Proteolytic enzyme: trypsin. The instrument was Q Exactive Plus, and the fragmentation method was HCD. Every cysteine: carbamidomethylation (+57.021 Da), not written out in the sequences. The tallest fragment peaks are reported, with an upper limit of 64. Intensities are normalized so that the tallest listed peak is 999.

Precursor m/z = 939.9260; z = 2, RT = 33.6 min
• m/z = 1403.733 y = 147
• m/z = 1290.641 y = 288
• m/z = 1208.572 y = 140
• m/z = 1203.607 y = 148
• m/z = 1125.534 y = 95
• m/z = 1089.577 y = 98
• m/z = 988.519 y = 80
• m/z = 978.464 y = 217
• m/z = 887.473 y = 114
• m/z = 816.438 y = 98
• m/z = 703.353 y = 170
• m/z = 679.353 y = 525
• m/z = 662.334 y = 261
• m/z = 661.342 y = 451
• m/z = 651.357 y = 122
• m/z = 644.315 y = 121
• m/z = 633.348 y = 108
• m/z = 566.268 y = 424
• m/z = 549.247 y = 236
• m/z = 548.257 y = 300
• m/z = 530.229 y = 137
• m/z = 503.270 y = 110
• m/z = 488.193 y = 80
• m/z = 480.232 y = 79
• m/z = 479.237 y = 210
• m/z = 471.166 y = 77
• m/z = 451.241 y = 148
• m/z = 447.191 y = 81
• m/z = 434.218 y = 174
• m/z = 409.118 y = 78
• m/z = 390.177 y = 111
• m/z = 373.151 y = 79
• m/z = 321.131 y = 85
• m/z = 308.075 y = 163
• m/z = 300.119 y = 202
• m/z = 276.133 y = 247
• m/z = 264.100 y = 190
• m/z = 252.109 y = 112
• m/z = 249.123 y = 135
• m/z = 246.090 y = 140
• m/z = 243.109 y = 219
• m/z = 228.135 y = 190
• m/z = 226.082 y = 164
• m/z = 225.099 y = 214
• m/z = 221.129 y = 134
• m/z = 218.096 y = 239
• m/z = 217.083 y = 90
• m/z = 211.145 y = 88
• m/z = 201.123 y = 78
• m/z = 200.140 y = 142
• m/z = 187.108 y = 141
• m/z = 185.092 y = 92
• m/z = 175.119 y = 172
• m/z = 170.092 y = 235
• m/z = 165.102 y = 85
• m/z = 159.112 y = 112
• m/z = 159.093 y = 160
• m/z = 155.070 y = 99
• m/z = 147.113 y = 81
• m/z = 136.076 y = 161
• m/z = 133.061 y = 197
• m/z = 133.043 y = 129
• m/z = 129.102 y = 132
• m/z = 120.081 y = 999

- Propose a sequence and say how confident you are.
  NLNHSLPSDFTFQNMN
Estimated probability: 99%

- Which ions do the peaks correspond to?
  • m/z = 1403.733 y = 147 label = n/a
• m/z = 1290.641 y = 288 label = n/a
• m/z = 1208.572 y = 140 label = b11-H2O
• m/z = 1203.607 y = 148 label = n/a
• m/z = 1125.534 y = 95 label = b10
• m/z = 1089.577 y = 98 label = n/a
• m/z = 988.519 y = 80 label = n/a
• m/z = 978.464 y = 217 label = b9
• m/z = 887.473 y = 114 label = n/a
• m/z = 816.438 y = 98 label = n/a
• m/z = 703.353 y = 170 label = n/a
• m/z = 679.353 y = 525 label = b6
• m/z = 662.334 y = 261 label = n/a
• m/z = 661.342 y = 451 label = b6-H2O
• m/z = 651.357 y = 122 label = a6
• m/z = 644.315 y = 121 label = n/a
• m/z = 633.348 y = 108 label = n/a
• m/z = 566.268 y = 424 label = b5
• m/z = 549.247 y = 236 label = b5-NH3
• m/z = 548.257 y = 300 label = b5-H2O
• m/z = 530.229 y = 137 label = n/a
• m/z = 503.270 y = 110 label = n/a
• m/z = 488.193 y = 80 label = y4-H2O
• m/z = 480.232 y = 79 label = n/a
• m/z = 479.237 y = 210 label = b4
• m/z = 471.166 y = 77 label = n/a
• m/z = 451.241 y = 148 label = a4
• m/z = 447.191 y = 81 label = int(PSDF)
• m/z = 434.218 y = 174 label = n/a
• m/z = 409.118 y = 78 label = n/a
• m/z = 390.177 y = 111 label = int(FQN)
• m/z = 373.151 y = 79 label = n/a
• m/z = 321.131 y = 85 label = n/a
• m/z = 308.075 y = 163 label = n/a
• m/z = 300.119 y = 202 label = int(PSD)
• m/z = 276.133 y = 247 label = int(FQ)
• m/z = 264.100 y = 190 label = y2
• m/z = 252.109 y = 112 label = int(NH)
• m/z = 249.123 y = 135 label = int(FT)
• m/z = 246.090 y = 140 label = y2-H2O
• m/z = 243.109 y = 219 label = int(QN)
• m/z = 228.135 y = 190 label = b2
• m/z = 226.082 y = 164 label = n/a
• m/z = 225.099 y = 214 label = int(HS)
• m/z = 221.129 y = 134 label = int(FT-CO)
• m/z = 218.096 y = 239 label = n/a
• m/z = 217.083 y = 90 label = n/a
• m/z = 211.145 y = 88 label = int(LP)
• m/z = 201.123 y = 78 label = int(SL)
• m/z = 200.140 y = 142 label = a2
• m/z = 187.108 y = 141 label = n/a
• m/z = 185.092 y = 92 label = int(PS)
• m/z = 175.119 y = 172 label = n/a
• m/z = 170.092 y = 235 label = n/a
• m/z = 165.102 y = 85 label = n/a
• m/z = 159.112 y = 112 label = n/a
• m/z = 159.093 y = 160 label = n/a
• m/z = 155.070 y = 99 label = n/a
• m/z = 147.113 y = 81 label = n/a
• m/z = 136.076 y = 161 label = n/a
• m/z = 133.061 y = 197 label = y1
• m/z = 133.043 y = 129 label = n/a
• m/z = 129.102 y = 132 label = n/a
• m/z = 120.081 y = 999 label = imm(F)

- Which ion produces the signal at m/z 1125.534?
  mz=1125.534; ion=b10; description=the first 10 residues (NLNHSLPSDF), charge 1+